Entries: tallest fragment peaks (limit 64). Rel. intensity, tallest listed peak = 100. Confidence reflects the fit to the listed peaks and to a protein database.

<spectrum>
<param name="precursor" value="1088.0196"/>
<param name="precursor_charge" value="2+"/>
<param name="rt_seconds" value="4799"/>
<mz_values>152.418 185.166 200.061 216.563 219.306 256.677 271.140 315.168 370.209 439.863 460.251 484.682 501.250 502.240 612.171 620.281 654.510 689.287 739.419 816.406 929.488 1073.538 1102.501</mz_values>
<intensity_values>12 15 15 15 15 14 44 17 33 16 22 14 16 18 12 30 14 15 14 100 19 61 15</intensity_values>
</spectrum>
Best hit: AAQVMMENNIGSLPVC(+57.02)QQGK (prob. 0.90)
Mods: carbamidomethylation on C16; Formula: C89H151N27O30S3; Theoretical neutral mass: 2174.0282 Da; Bond coverage: 8 of 19; Stretches of unproven order: A1-Q3, M6-I10, G11-S12, P14-V15, Q17-K20
Fragment annotation:
460.25  y4
620.28  y5
816.41  y7
929.49  y8
1073.54  y10
271.14  b3
370.21  b4
501.25  b5
1102.50  b10
315.17  y3-NH3

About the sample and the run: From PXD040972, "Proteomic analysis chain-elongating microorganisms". Sample conditions: organism: Clostridium kluyveri-dominated enrichment culture; material: cell pellet; medium: mineral medium. Cleavage enzyme: trypsin. Note that the data were acquired on Q Exactive with HCD fragmentation.